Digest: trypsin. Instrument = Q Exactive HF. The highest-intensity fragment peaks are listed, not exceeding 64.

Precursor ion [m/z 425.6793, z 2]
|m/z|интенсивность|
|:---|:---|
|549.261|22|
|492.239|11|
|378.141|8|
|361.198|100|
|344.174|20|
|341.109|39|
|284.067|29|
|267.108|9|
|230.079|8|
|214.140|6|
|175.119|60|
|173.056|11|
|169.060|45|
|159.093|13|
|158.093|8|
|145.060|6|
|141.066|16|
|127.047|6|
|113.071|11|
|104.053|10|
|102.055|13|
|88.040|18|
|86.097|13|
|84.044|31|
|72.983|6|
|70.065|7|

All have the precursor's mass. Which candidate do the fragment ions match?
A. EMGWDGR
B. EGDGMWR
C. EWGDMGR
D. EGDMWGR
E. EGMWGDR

The answer is B, EGDGMWR.

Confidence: 99%
Fragment ions:
m/z 84.044: imm E-H2O
m/z 88.040: imm D
m/z 102.055: a(1)
m/z 104.053: imm M
m/z 145.060: int. GD-CO
m/z 158.093: y(1)-NH3
m/z 159.093: imm W
m/z 169.060: b(2)-H2O
m/z 173.056: int. GD
m/z 175.119: y(1)
m/z 230.079: int. GDG
m/z 341.109: b(4)-H2O
m/z 344.174: y(2)-NH3
m/z 361.198: y(2)
m/z 492.239: y(3)
m/z 549.261: y(4)